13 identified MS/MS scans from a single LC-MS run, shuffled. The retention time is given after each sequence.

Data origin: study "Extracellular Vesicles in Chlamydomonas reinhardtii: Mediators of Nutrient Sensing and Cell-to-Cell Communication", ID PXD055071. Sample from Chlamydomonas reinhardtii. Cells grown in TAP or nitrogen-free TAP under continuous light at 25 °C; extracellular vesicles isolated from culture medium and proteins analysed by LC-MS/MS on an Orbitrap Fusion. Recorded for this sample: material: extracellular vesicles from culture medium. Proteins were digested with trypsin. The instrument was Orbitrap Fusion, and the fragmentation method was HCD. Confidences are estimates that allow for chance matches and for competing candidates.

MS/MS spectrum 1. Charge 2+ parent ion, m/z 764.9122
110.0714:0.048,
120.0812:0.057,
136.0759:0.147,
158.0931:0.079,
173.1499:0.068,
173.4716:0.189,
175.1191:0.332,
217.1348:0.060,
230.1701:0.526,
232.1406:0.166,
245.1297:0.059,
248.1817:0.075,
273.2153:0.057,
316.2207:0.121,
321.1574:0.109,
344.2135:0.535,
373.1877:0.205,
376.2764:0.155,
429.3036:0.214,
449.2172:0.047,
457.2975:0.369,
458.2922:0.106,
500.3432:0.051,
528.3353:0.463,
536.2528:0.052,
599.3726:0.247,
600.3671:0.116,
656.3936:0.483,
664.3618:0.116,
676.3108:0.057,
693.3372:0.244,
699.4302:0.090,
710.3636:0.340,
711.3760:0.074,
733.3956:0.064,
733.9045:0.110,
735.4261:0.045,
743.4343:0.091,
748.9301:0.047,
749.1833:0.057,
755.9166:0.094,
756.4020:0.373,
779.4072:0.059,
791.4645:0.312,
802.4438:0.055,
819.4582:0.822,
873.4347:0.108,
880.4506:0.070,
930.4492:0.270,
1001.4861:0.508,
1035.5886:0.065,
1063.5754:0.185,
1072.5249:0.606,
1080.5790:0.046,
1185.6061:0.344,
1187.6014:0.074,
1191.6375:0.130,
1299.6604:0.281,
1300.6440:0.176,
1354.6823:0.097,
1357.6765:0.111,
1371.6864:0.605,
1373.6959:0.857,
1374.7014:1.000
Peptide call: [TMT6plex]-NLAAGYPFQYR
Estimated probability: 99%
Assignments: {"imm(F)": 120.0812, "imm(Y)": 136.0759, "y1-NH3": 158.0931, "y1": 175.1191, "internal-PF-CO": 217.1348, "intact tag": 230.1701, "internal-PF": 245.1297, "a1": 316.2207, "y2-NH3": 321.1574, "b1": 344.2135, "internal-PFQ": 373.1877, "a2": 429.3036, "y3-NH3": 449.2172, "b2": 457.2975, "a3": 500.3432, "b3": 528.3353, "internal-YPFQ": 536.2528, "b4": 599.3726, "b5": 656.3936, "y5-NH3": 693.3372, "y5": 710.3636, "precursor-NH3²⁺": 756.4020, "a6": 791.4645, "b6": 819.4582, "y6": 873.4347, "y7": 930.4492, "y8": 1001.4861, "a8": 1035.5886, "b8": 1063.5754, "y9": 1072.5249, "y10": 1185.6061, "b9": 1191.6375}
Elution time: 23.7 minutes

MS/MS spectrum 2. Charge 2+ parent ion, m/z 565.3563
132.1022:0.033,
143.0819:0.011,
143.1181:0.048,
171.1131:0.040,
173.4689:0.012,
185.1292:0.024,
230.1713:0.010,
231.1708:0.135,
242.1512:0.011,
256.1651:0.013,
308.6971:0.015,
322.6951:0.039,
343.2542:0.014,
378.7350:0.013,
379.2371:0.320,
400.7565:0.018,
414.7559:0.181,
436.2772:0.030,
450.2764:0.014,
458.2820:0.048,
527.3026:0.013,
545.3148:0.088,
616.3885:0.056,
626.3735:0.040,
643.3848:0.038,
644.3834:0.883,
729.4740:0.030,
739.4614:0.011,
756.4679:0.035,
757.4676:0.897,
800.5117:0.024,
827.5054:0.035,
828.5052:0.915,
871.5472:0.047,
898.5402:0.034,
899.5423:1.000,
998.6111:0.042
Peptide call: [TMT6plex]-LDSVLAAVL
Estimated probability: 99%
Assignments: {"y1": 132.1022, "internal-AA": 143.0819, "internal-AV-CO": 143.1181, "internal-AV": 171.1131, "internal-LA": 185.1292, "intact tag": 230.1713, "y2": 231.1708, "internal-AAV": 242.1512, "internal-LAA": 256.1651, "b1": 343.2542, "b2": 458.2820, "b3-H2O": 527.3026, "b3": 545.3148, "a4": 616.3885, "b4-H2O": 626.3735, "b4": 644.3834, "a5": 729.4740, "b5-H2O": 739.4614, "b5": 757.4676, "a6": 800.5117, "b6": 828.5052, "a7": 871.5472, "b7": 899.5423, "b8": 998.6111}
Elution time: 38.2 minutes

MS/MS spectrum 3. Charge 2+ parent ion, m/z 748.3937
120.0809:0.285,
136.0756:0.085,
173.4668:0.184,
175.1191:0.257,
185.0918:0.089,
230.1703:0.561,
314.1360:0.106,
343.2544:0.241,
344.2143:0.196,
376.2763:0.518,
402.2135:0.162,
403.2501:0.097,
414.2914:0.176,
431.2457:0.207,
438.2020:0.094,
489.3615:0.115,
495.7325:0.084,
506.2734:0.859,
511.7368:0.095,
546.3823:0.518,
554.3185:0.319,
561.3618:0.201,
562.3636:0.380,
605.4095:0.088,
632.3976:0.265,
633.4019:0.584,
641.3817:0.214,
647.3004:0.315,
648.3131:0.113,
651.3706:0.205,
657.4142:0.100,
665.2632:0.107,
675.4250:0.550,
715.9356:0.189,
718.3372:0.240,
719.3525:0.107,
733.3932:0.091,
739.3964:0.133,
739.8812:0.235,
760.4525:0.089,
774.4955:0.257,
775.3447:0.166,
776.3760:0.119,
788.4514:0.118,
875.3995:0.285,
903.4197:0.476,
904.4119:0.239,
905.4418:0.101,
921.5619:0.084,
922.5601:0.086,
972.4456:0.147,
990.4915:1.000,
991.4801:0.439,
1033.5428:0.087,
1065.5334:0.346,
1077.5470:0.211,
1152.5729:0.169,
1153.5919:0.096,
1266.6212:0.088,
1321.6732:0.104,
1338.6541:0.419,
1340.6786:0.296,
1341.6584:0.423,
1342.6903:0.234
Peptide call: [TMT6plex]-NSPLFSDSPFR
Estimated probability: 99%
Assignments: {"imm(F)": 120.0809, "y1": 175.1191, "intact tag": 230.1703, "b1": 344.2143, "y3-NH3": 402.2135, "a2": 403.2501, "b2": 431.2457, "y4": 506.2734, "b4": 641.3817, "internal-PLFSDS": 647.3004, "precursor-H2O²⁺": 739.3964, "precursor-NH3²⁺": 739.8812, "a5": 760.4525, "b5": 788.4514, "y9": 1065.5334, "b8": 1077.5470, "y10": 1152.5729, "b10": 1321.6732}
Elution time: 26.0 minutes

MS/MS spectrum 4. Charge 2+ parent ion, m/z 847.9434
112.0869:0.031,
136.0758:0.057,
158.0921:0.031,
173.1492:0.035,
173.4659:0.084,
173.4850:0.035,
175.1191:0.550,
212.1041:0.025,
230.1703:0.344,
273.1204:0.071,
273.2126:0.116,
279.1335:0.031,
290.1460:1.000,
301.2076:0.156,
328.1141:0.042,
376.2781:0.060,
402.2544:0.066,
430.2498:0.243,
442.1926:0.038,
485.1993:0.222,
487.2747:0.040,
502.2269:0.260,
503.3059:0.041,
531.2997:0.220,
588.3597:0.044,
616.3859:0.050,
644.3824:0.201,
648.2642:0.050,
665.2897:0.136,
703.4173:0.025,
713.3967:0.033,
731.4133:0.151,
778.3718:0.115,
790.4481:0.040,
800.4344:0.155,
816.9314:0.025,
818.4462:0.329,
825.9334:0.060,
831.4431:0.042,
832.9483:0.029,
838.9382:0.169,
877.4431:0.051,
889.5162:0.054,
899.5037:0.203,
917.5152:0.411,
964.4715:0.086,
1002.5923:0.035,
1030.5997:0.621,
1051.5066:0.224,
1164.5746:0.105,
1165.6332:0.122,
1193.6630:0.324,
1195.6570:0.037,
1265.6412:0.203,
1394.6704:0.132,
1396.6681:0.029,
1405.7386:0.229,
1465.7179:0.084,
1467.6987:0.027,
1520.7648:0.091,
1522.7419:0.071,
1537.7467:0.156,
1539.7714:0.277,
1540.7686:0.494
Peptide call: [TMT6plex]-AETLSSVLYPDDR
Estimated probability: 99%
Assignments: {"imm(R-NH3)": 112.0869, "imm(Y)": 136.0758, "y1-NH3": 158.0921, "y1": 175.1191, "intact tag": 230.1703, "y2-NH3": 273.1204, "a1": 273.2126, "y2": 290.1460, "b1": 301.2076, "internal-PDD": 328.1141, "a2": 402.2544, "b2": 430.2498, "y4-NH3": 485.1993, "y4": 502.2269, "a3": 503.3059, "b3": 531.2997, "a4": 616.3859, "b4": 644.3824, "y5-NH3": 648.2642, "y5": 665.2897, "a5": 703.4173, "b5-H2O": 713.3967, "b5": 731.4133, "y6": 778.3718, "a6": 790.4481, "b6-H2O": 800.4344, "b6": 818.4462, "precursor-H2O²⁺": 838.9382, "y7": 877.4431, "a7": 889.5162, "b7-H2O": 899.5037, "b7": 917.5152, "y8": 964.4715, "b8": 1030.5997, "y9": 1051.5066, "b9": 1193.6630, "y11": 1265.6412, "y12": 1394.6704, "b11": 1405.7386, "b12": 1520.7648}
Elution time: 24.8 minutes

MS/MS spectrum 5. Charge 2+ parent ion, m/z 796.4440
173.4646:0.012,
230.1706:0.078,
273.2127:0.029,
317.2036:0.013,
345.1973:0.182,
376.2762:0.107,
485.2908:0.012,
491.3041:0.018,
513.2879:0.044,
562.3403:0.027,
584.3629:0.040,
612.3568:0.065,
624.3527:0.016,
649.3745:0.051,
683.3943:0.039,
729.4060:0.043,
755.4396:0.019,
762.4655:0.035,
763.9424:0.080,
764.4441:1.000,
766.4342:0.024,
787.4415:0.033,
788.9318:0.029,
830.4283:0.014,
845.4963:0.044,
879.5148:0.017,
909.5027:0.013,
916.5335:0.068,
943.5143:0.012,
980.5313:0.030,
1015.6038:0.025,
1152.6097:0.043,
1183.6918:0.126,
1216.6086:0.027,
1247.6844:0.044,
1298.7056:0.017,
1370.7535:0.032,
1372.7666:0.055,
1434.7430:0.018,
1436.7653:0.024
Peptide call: [TMT6plex]-DPAVAM[Oxidation]LSADK[TMT6plex]
Estimated probability: 99%
Assignments: {"intact tag": 230.1706, "a1": 317.2036, "b1": 345.1973, "y1": 376.2762, "a3": 485.2908, "y2": 491.3041, "b3": 513.2879, "y3": 562.3403, "a4": 584.3629, "b4": 612.3568, "y10²⁺": 624.3527, "y4": 649.3745, "b5": 683.3943, "y5": 762.4655, "precursor-CH4SO²⁺": 764.4441, "b6-CH4SO": 766.4342, "precursor-H2O²⁺": 787.4415, "b6": 830.4283, "y6-CH4SO": 845.4963, "b7-CH4SO": 879.5148, "y6": 909.5027, "y7-CH4SO": 916.5335, "b7": 943.5143, "y7": 980.5313, "y8-CH4SO": 1015.6038, "b10-CH4SO": 1152.6097, "y10-CH4SO": 1183.6918, "b10": 1216.6086, "y10": 1247.6844}
Elution time: 19.2 minutes

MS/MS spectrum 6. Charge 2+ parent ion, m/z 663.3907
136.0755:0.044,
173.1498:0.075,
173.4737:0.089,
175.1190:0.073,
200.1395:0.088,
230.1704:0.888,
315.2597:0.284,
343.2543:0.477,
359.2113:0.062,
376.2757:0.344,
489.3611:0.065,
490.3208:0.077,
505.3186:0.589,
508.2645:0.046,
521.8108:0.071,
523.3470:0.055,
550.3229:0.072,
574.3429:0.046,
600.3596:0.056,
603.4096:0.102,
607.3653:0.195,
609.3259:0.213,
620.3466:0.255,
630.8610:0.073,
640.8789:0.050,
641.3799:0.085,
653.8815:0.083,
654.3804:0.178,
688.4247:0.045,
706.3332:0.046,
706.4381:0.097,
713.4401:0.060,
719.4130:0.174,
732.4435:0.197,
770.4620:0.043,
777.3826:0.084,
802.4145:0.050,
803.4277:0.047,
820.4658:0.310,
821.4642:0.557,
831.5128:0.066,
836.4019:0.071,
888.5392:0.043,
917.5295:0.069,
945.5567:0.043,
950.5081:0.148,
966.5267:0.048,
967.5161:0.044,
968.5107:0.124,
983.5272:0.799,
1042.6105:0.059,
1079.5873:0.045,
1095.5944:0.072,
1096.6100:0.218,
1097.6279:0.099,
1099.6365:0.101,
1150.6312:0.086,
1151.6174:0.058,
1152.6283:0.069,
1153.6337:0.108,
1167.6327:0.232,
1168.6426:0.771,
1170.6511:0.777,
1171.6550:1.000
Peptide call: [TMT6plex]-IYTVDEK[TMT6plex]
Estimated probability: 99%
Assignments: {"imm(Y)": 136.0755, "intact tag": 230.1704, "a1": 315.2597, "b1": 343.2543, "y1": 376.2757, "y2": 505.3186, "b3": 607.3653, "y3": 620.3466, "precursor-H2O²⁺": 654.3804, "b4-H2O": 688.4247, "b4": 706.4381, "y4": 719.4130, "y5-NH3": 803.4277, "y5": 820.4658, "b5": 821.4642, "b6": 950.5081, "y6": 983.5272}
Elution time: 18.2 minutes

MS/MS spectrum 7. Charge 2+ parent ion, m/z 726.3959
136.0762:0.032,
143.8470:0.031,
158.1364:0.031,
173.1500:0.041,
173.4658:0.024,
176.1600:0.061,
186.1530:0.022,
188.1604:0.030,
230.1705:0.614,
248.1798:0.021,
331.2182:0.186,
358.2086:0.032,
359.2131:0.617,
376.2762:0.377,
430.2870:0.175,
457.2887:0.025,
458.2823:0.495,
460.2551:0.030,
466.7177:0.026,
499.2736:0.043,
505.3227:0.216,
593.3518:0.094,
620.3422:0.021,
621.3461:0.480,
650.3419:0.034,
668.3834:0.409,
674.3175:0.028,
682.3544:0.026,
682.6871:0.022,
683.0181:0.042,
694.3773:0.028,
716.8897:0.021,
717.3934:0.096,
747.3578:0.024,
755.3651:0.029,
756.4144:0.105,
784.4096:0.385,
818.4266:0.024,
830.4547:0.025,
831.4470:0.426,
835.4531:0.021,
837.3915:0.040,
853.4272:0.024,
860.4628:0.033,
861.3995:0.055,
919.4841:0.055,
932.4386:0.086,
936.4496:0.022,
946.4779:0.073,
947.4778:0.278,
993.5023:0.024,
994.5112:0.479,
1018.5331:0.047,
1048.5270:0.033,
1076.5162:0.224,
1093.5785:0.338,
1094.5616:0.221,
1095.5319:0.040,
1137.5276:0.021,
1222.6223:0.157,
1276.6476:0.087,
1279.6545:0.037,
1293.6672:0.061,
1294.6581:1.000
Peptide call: [TMT6plex]-EVYYYEK[TMT6plex]
Estimated probability: 99%
Assignments: {"imm(Y)": 136.0762, "intact tag": 230.1705, "a1": 331.2182, "b1": 359.2131, "y1": 376.2762, "a2": 430.2870, "b2": 458.2823, "y2": 505.3227, "a3": 593.3518, "b3": 621.3461, "y3": 668.3834, "precursor-H2O²⁺": 717.3934, "a4": 756.4144, "b4": 784.4096, "y4": 831.4470, "a5": 919.4841, "b5": 947.4778, "y5": 994.5112, "a6": 1048.5270, "b6": 1076.5162, "y6": 1093.5785}
Elution time: 18.4 minutes

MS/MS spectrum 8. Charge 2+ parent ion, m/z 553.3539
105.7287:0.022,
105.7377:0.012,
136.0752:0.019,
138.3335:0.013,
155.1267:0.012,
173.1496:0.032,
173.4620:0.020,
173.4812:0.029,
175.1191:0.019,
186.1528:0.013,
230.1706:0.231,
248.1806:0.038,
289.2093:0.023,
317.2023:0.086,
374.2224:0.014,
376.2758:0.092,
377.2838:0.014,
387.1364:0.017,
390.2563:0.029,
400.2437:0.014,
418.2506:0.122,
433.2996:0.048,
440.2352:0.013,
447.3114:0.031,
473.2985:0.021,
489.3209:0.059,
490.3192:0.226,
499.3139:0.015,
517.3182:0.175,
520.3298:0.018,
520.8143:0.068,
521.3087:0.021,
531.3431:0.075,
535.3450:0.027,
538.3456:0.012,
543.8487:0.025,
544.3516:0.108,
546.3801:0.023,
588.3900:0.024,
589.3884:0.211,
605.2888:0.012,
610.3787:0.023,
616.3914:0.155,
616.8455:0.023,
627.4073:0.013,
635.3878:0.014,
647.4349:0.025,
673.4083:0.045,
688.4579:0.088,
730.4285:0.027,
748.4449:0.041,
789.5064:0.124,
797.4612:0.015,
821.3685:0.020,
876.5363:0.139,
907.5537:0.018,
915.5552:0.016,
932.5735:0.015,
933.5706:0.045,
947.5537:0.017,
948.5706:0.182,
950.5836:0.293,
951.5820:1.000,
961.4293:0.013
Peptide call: [TMT6plex]-STVVGGK[TMT6plex]
Estimated probability: 99%
Assignments: {"intact tag": 230.1706, "a1": 289.2093, "b1": 317.2023, "y1": 376.2758, "a2": 390.2563, "b2-H2O": 400.2437, "b2": 418.2506, "y2": 433.2996, "a3": 489.3209, "y3": 490.3192, "b3-H2O": 499.3139, "b3": 517.3182, "precursor-H2O²⁺": 544.3516, "a4": 588.3900, "y4": 589.3884, "b4": 616.3914, "b5": 673.4083, "y5": 688.4579, "b6": 730.4285, "y6": 789.5064}
Elution time: 10.5 minutes

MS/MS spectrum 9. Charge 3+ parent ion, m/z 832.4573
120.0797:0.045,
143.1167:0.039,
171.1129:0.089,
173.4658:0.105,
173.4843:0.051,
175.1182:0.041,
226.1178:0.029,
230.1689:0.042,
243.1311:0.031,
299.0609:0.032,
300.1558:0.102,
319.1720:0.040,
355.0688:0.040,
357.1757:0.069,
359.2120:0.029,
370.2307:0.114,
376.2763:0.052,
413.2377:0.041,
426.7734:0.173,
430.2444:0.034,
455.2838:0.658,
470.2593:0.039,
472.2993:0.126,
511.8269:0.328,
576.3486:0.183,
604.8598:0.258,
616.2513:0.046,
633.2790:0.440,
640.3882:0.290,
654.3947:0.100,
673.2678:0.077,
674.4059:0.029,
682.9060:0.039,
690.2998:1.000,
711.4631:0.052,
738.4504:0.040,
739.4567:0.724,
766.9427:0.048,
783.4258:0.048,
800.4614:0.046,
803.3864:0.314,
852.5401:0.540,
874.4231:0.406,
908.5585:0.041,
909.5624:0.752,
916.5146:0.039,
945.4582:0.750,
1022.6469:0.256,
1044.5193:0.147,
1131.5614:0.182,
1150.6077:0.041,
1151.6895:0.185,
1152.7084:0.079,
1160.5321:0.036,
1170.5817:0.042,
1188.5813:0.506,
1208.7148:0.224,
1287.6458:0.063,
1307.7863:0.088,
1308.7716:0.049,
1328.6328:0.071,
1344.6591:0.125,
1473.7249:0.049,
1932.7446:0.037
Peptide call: [TMT6plex]-ELPAVLGLEGVGSVAALGPGC[Carbamidomethyl]SGR
Estimated probability: 99%
Assignments: {"internal-AV-CO": 143.1167, "internal-AV": 171.1129, "y1": 175.1182, "intact tag": 230.1689, "internal-GLE": 300.1558, "y3": 319.1720, "internal-GLEG": 357.1757, "b1": 359.2120, "internal-LGLE": 413.2377, "b2": 472.2993, "y6-NH3": 616.2513, "y6": 633.2790, "b4": 640.3882, "y7-NH3": 673.2678, "y7": 690.2998, "a5": 711.4631, "b5": 739.4567, "y8": 803.3864, "b6": 852.5401, "y9": 874.4231, "b7": 909.5624, "y10": 945.4582, "b8": 1022.6469, "y11": 1044.5193, "y12": 1131.5614, "b9": 1151.6895, "y13-H2O": 1170.5817, "y13": 1188.5813, "b10": 1208.7148, "y14": 1287.6458, "b11": 1307.7863, "y15": 1344.6591, "y16": 1473.7249}
Elution time: 35.2 minutes

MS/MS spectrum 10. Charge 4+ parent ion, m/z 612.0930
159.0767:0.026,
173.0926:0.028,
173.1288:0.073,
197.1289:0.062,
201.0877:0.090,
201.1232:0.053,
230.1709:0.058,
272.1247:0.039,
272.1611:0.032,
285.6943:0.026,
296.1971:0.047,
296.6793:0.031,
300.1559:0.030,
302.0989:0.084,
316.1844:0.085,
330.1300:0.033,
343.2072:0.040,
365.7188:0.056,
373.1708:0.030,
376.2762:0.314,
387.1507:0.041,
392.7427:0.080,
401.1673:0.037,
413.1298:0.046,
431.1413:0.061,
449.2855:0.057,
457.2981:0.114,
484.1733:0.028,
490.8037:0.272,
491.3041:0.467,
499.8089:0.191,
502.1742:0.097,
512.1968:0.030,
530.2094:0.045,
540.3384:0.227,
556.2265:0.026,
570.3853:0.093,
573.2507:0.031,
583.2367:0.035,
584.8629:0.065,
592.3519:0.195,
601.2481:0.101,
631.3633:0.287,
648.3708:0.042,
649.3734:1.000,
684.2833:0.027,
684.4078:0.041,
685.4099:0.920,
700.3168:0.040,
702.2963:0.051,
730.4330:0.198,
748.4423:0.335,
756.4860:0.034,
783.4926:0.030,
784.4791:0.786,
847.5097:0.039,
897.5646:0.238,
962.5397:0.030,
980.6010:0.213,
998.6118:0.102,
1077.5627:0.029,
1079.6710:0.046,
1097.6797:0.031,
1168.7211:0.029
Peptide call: [TMT6plex]-NLLDVITVAEADDVVGTDK[TMT6plex]
Estimated probability: 99%
Assignments: {"internal-GT": 159.0767, "internal-AE-CO": 173.0926, "internal-TV-CO": 173.1288, "internal-AE": 201.0877, "internal-TV": 201.1232, "intact tag": 230.1709, "internal-AEA": 272.1247, "internal-TVA": 272.1611, "y3²⁺": 296.6793, "internal-VAE": 300.1559, "internal-ADD": 302.0989, "y4-H2O²⁺": 316.1844, "internal-DDV": 330.1300, "y5-H2O²⁺": 365.7188, "internal-VGTD": 373.1708, "y1": 376.2762, "internal-AEAD": 387.1507, "internal-ADDV": 401.1673, "internal-EADD": 431.1413, "b2": 457.2981, "y2": 491.3041, "b3": 570.3853, "y3": 592.3519, "y4-H2O": 631.3633, "y4": 649.3734, "b4": 685.4099, "y5-H2O": 730.4330, "y5": 748.4423, "a5": 756.4860, "b5": 784.4791, "y6": 847.5097, "b6": 897.5646, "y7": 962.5397, "b7-H2O": 980.6010, "b7": 998.6118, "y8": 1077.5627, "b8-H2O": 1079.6710, "b8": 1097.6797, "b9": 1168.7211}
Elution time: 36.9 minutes

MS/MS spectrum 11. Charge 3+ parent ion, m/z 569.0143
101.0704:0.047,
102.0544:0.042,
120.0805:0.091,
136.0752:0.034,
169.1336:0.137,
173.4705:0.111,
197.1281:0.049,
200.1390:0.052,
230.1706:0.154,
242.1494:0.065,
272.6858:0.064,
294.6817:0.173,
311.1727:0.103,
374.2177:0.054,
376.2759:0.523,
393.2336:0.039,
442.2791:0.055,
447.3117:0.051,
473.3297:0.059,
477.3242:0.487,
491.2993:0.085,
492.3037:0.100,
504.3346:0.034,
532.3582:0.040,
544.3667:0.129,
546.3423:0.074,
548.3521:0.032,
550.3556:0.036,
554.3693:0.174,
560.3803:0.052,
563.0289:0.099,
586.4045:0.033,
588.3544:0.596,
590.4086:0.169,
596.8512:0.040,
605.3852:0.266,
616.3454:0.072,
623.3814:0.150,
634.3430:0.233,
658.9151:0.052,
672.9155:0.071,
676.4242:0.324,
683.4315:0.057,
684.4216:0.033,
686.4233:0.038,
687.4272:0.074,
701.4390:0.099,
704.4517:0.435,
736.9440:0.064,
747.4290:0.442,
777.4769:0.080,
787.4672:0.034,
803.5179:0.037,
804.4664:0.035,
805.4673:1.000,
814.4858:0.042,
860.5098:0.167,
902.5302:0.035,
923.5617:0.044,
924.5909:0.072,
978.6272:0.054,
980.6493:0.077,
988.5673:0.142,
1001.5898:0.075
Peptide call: [TMT6plex]-YVLAEPVNLTK[TMT6plex]
Estimated probability: 99%
Assignments: {"imm(E)": 102.0544, "imm(Y)": 136.0752, "internal-PV-CO": 169.1336, "internal-PV": 197.1281, "intact tag": 230.1706, "internal-PVN": 311.1727, "y1": 376.2759, "b1": 393.2336, "y6-NH3²⁺": 442.2791, "y2": 477.3242, "b2": 492.3037, "y3": 590.4086, "b3": 605.3852, "b4": 676.4242, "y4-NH3": 687.4272, "y4": 704.4517, "a5": 777.4769, "y5": 803.5179, "b5": 805.4673, "b7": 1001.5898}
Elution time: 28.4 minutes

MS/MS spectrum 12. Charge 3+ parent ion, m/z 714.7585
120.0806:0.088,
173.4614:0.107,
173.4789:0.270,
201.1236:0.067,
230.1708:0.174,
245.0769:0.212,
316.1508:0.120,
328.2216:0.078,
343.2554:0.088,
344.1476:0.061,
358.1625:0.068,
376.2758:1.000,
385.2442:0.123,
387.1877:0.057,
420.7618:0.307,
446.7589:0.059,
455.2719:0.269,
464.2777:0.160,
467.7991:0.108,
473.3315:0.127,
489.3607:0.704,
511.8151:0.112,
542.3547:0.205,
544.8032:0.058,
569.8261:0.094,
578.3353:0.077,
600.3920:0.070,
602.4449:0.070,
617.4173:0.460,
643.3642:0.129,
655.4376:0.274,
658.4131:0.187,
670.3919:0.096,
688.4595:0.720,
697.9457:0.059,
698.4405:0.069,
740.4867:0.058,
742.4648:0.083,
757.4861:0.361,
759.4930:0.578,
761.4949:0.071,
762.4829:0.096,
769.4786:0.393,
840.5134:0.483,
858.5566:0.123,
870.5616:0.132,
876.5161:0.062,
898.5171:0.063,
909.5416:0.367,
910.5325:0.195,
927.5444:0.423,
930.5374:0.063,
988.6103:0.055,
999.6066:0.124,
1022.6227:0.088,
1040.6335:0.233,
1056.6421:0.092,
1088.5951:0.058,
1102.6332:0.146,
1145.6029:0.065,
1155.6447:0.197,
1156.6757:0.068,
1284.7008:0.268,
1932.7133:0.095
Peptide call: [TMT6plex]-IAQLNASIDEVAAQLK[TMT6plex]
Estimated probability: 99%
Assignments: {"internal-SI": 201.1236, "intact tag": 230.1708, "internal-DE": 245.0769, "internal-SID": 316.1508, "b1": 343.2554, "internal-DEV": 344.1476, "internal-IDE": 358.1625, "y1": 376.2758, "internal-ASID": 387.1877, "y2": 489.3607, "b3": 542.3547, "y3-NH3": 600.3920, "y3": 617.4173, "y10-NH3²⁺": 643.3642, "b4": 655.4376, "y4": 688.4595, "y5-NH3": 742.4648, "y5": 759.4930, "b5": 769.4786, "b6": 840.5134, "y6": 858.5566, "b7-H2O": 909.5416, "b7-NH3": 910.5325, "b7": 927.5444, "b8-H2O": 1022.6227, "b8": 1040.6335, "y8": 1102.6332, "b9": 1155.6447, "b10": 1284.7008}
Probably mixed in: [TMT6plex]-LPFAVIEGPDGGC[Carbamidomethyl]LIK[TMT6plex], charge 3, m/z 715.41; its peaks: y3 602.4449, b4 658.4131, b5 757.4861, b6 870.5616, y6 876.5161, b7 999.6066, y8 1088.5951
Elution time: 35.8 minutes

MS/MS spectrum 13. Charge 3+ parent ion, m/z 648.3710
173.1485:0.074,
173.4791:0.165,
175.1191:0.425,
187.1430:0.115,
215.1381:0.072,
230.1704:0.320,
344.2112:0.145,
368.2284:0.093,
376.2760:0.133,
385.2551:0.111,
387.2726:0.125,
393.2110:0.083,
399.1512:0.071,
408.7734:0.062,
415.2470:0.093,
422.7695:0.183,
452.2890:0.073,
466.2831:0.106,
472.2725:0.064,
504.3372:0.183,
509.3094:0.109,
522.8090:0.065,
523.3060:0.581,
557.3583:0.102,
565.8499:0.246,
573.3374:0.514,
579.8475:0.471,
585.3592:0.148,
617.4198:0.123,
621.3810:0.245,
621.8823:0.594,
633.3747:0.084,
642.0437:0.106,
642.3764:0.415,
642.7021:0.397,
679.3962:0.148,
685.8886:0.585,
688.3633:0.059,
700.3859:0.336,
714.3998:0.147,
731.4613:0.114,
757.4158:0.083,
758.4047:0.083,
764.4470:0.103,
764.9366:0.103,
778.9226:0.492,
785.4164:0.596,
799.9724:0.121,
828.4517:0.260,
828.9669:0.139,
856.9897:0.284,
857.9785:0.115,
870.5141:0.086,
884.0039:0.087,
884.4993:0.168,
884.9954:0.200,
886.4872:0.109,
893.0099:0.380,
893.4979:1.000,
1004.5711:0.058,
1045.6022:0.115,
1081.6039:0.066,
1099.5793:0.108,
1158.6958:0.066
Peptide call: [TMT6plex]-K[TMT6plex]QESNLPDGEVLR
Estimated probability: 99%
Assignments: {"y1": 175.1191, "intact tag": 230.1704, "y3": 387.2726, "y7²⁺": 393.2110, "internal-PDGE": 399.1512, "b3²⁺": 422.7695, "b4²⁺": 466.2831, "b5²⁺": 523.3060, "y5": 573.3374, "b6²⁺": 579.8475, "precursor-NH3³⁺": 642.7021, "b8²⁺": 685.8886, "y6": 688.3633, "b9²⁺": 714.3998, "b10²⁺": 778.9226, "y7": 785.4164, "b11²⁺": 828.4517, "b12²⁺": 884.9954, "b5": 1045.6022, "y10": 1099.5793, "b6": 1158.6958}
Elution time: 15.9 minutes